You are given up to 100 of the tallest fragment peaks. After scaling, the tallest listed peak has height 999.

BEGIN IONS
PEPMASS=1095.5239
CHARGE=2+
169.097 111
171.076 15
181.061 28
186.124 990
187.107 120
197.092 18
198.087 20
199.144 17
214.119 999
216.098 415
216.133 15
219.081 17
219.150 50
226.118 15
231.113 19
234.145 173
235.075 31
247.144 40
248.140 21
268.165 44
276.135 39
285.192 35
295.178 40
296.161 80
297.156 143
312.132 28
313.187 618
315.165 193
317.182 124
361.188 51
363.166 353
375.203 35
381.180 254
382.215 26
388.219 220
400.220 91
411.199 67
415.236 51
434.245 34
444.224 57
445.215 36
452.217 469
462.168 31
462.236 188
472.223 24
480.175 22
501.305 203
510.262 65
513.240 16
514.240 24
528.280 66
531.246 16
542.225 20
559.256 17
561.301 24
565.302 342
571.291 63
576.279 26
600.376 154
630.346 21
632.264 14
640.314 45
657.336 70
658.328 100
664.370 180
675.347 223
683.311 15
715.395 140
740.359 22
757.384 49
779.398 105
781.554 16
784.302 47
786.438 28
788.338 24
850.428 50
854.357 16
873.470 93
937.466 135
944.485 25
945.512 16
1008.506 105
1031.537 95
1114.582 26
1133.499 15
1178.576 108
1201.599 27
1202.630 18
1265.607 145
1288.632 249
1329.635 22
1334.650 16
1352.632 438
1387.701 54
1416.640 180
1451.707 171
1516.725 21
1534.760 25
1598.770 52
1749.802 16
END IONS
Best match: NVVSQFVSSM[+15.9949]SASADVLAM[+15.9949]SK
Probability: 99%
Modifications: oxidation on M10 and oxidation on M19
Theoretical neutral mass: 2189.0344 Da
Share of listed intensity explained: 85%
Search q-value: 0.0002
From protein: Cytochrome b-c1 complex subunit Rieske, mitochondrial (Uqcrfs1, Q9CR68)
Protein's organism: Mus musculus
Precursor neutral mass: 2189.033 Da
Residues whose order the peaks leave open: N1-V2, S8-S11, S20-K21
Fragment ions: 234.145 (y2), 381.180 (y3), 452.217 (y4), 565.302 (y5), 664.370 (y6), 779.398 (y7), 850.428 (y8), 937.466 (y9), 1008.506 (y10), 1416.640 (y14), 214.119 (b2), 313.187 (b3), 400.220 (b4), 528.280 (b5), 675.347 (b6), 216.133 (y2-H2O), 317.182 (y3-CH4SO), 363.166 (y3-H2O), 388.219 (y4-CH4SO), 501.305 (y5-CH4SO), 600.376 (y6-CH4SO), 715.395 (y7-CH4SO), 786.438 (y8-CH4SO), 873.470 (y9-CH4SO), 1031.537 (y11-CH4SO), 1178.576 (y12-CH4SO), 1265.607 (y13-CH4SO), 1352.632 (y14-CH4SO), 1451.707 (y15-CH4SO), 1598.770 (y16-CH4SO), 197.092 (b2-NH3), 295.178 (b3-H2O), 296.161 (b3-NH3), 510.262 (b5-H2O), 657.336 (b6-H2O), 757.384 (b7-NH3), 186.124 (a2), 285.192 (a3), 169.097 (VS-H2O internal), 187.107 (VS internal), 198.087 (SQ-H2O internal), 199.144 (VV internal), 216.098 (SQ internal), 219.081 (AM[+15.9949] internal), 219.150 (FV-CO internal), 235.075 (SM[+15.9949] internal), 247.144 (FV internal), 248.140 (QF-CO internal), 276.135 (QF internal), 297.156 (VSQ-H2O internal), 315.165 (VSQ internal), 375.203 (QFV internal), 462.236 (VSQF internal)

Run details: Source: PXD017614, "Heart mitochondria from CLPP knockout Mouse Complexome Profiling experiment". The specimen is from Mus musculus. Conditions of this sample: material: heart mitochondria; extract: digitonin, BN-PAGE gel slices. Proteins were subjected to digestion with trypsin. The spectra were recorded on Q Exactive. Processing: isotope clusters collapsed and converted to charge 1; other peaks left as measured.